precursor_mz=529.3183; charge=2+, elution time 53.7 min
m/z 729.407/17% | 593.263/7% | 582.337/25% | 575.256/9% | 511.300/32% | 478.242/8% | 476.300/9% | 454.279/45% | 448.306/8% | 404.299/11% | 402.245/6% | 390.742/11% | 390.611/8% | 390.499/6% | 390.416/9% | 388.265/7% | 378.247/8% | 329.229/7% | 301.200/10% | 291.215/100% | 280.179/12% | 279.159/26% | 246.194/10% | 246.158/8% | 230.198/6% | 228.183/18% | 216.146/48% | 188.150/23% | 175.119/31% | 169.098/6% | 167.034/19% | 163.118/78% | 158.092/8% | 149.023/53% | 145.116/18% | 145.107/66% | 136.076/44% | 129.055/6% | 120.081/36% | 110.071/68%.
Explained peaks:
imm(F) 120.081
imm(Y) 136.076
intact tag 145.107
a1 188.150
b1 216.146
y1 291.215
b2 329.229
a3 448.306
y2 454.279
b3 476.300
y3 511.300
y4 582.337
y5 729.407
Top candidate: (itraq4)-AIFAGYK(itraq4) - 0.99
Mods: an iTRAQ 4-plex tag on the N-terminus and an iTRAQ 4-plex tag on K7
Calculated monoisotopic mass: 1056.6212 Da
Mass error: +0.8 ppm
Explained intensity: 49%
Protein match: Large ribosomal subunit protein eL33 (RPL35A, P18077)
Location: 9-15
Taxon: Homo sapiens

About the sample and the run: Source organism: Homo sapiens. iTRAQ 4-plex labelled peptides from HCT116 clones, SCX fractionation, reversed-phase LC-MS/MS on LTQ Orbitrap Velos with HCD (and CID) fragmentation. The sample: strain: HCT116; material: cells; health: colorectal cancer; itraq mix: metastatic clone (116, 117) vs non-metastatic parent clone (114, 115). For digestion, trypsin was used. Instrument for these spectra: LTQ Orbitrap Velos.